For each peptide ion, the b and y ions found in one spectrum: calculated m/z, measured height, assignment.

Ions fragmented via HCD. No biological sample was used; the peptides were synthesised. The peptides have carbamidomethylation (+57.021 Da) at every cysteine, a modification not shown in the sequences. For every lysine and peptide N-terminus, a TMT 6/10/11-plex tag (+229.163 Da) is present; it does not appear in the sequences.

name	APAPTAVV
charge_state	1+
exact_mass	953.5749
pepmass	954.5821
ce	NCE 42
Peak	ProductMz	norm. int.	Ion
1	217.155	4	y2
2	301.207	100	b1
3	398.260	35	b2
4	469.297	25	b3
5	486.292	4	y5
6	667.398	6	b5
7	738.435	3	b6
$$$$

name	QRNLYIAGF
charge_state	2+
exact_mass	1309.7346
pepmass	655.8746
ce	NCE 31
Peak	ProductMz	norm. int.	Ion
1	166.086	39	y1
2	223.108	39	y2
3	294.145	16	y3
4	358.229	3	b1
5	371.232	16	b4²⁺
6	407.229	5	y4
7	452.764	93	b5²⁺
8	509.306	98	b6²⁺
9	514.330	5	b2
10	544.824	100	b7²⁺
11	573.335	62	b8²⁺
12	628.373	6	b3
13	741.457	10	b4
14	904.520	48	b5
15	953.520	7	y8
16	1017.604	33	b6
17	1088.641	15	b7
18	1145.663	10	b8
$$$$

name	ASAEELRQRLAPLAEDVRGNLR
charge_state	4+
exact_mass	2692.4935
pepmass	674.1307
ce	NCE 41
Peak	ProductMz	norm. int.	Ion
1	175.119	14	y1
2	288.203	1	y2
3	301.207	4	b1
4	308.188	2	y5²⁺
5	357.722	100	y6²⁺
6	388.239	3	b2
7	415.236	5	y7²⁺
8	424.240	2	b9³⁺
9	459.276	12	b3
10	493.777	2	b7²⁺
11	588.319	5	b4
12	620.344	2	y11²⁺
13	635.857	1	b9²⁺
14	655.862	1	y12²⁺
15	660.695	3	b16³⁺
16	712.404	2	y13²⁺
17	714.437	1	y6
18	717.362	5	b5
19	830.446	1	b6
20	840.468	2	b21³⁺
21	933.026	1	b15²⁺
22	990.539	4	b16²⁺
$$$$

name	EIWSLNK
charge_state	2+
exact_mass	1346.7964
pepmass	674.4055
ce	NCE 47
Peak	ProductMz	norm. int.	Ion
1	359.213	100	b1
2	376.276	20	y1
3	472.297	36	b2
4	490.319	17	y2
5	603.403	7	y3
6	658.376	13	b3
7	690.435	10	y4
8	745.408	10	b4
9	858.492	2	b5
10	876.514	4	y5
$$$$

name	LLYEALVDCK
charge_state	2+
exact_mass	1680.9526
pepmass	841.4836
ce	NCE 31
Peak	ProductMz	norm. int.	Ion
1	343.254	50	b1
2	376.276	10	y1
3	456.338	52	b2
4	536.306	100	y2
5	619.402	28	b3
6	651.333	38	y3
7	748.444	43	b4
8	750.402	32	y4
9	819.481	32	b5
10	863.486	26	y5
11	932.565	37	b6
12	934.523	35	y6
13	1031.634	27	b7
14	1063.566	27	y7
15	1146.661	66	b8
16	1226.629	45	y8
17	1306.691	4	b9
18	1339.713	39	y9
$$$$

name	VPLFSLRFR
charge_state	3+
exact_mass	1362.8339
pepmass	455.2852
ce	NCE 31
Peak	ProductMz	norm. int.	Ion
1	175.119	23	y1
2	296.190	4	y4²⁺
3	322.187	11	y2
4	329.239	69	b1
5	339.706	4	y5²⁺
6	413.240	7	y6²⁺
7	426.291	4	b2
8	478.288	2	y3
9	518.309	100	y8²⁺
10	521.834	21	b7²⁺
11	539.375	76	b3
12	591.373	2	y4
13	595.368	10	b8²⁺
14	678.405	9	y5
15	686.444	13	b4
16	773.476	8	b5
17	825.473	4	y6
18	886.560	2	b6
19	938.557	1	y7
20	1035.610	6	y8
$$$$

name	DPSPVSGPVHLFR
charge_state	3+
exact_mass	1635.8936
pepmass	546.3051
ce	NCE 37
Peak	ProductMz	norm. int.	Ion
1	175.119	29	y1
2	286.669	12	y4²⁺
3	322.187	6	y2
4	336.203	2	y5²⁺
5	345.197	19	b1
6	384.729	8	y6²⁺
7	413.240	7	y7²⁺
8	435.271	14	y3
9	442.250	4	b2
10	456.756	5	y8²⁺
11	506.290	3	y9²⁺
12	529.282	100	b3
13	554.817	2	y10²⁺
14	572.330	29	y4
15	725.403	12	b5
16	731.898	2	b12²⁺
17	768.452	19	y6
18	812.435	4	b6
19	825.473	21	y7
20	869.457	8	b7
21	912.505	55	y8
22	1011.573	7	y9
23	1108.626	3	y10
$$$$

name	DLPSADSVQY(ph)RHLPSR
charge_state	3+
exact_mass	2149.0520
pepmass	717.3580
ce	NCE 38
Peak	ProductMz	norm. int.	Ion
1	175.119	58	y1
2	262.151	10	y2
3	305.177	6	y5²⁺
4	345.197	83	b1
5	359.204	100	y3
6	383.228	4	y6²⁺
7	458.281	62	b2
8	472.288	25	y4
9	504.742	5	y7²⁺
10	555.334	3	b3
11	568.772	3	y8²⁺
12	609.347	28	y5
13	618.306	3	y9²⁺
14	642.366	16	b4
15	661.822	76	y10²⁺
16	713.403	12	b5
17	719.335	5	y11²⁺
18	754.854	5	y12²⁺
19	771.364	13	b11²⁺
20	828.430	64	b6
21	839.893	17	b12²⁺
22	846.896	21	y14²⁺
23	896.435	17	b13²⁺
24	903.438	19	y15²⁺
25	915.462	18	b7
26	988.477	5	b15²⁺
27	1008.477	3	y7
28	1014.531	6	b8
29	1136.536	4	y8
30	1142.589	3	b9
$$$$

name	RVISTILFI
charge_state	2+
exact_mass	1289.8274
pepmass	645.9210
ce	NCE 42
Peak	ProductMz	norm. int.	Ion
1	132.102	15	y1
2	279.170	52	y2
3	343.232	8	b4²⁺
4	386.271	15	b1
5	393.755	100	b5²⁺
6	450.297	95	b6²⁺
7	485.340	6	b2
8	506.839	38	b7²⁺
9	580.374	3	b8²⁺
10	598.424	4	b3
11	685.456	6	b4
12	786.503	78	b5
13	899.588	72	b6
14	1012.672	26	b7
15	1159.740	2	b8
$$$$

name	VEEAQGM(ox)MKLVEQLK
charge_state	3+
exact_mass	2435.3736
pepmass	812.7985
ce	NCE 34
Peak	ProductMz	norm. int.	Ion
1	329.239	60	b1
2	376.276	100	y1
3	458.281	40	b2
4	489.360	40	y2
5	587.324	40	b3
6	617.418	40	y3
7	723.960	20	y8²⁺
8	739.891	40	b9²⁺
9	746.461	60	y4
10	796.433	40	b10²⁺
11	845.529	40	y5
12	845.967	20	b11²⁺
13	958.613	40	y6
$$$$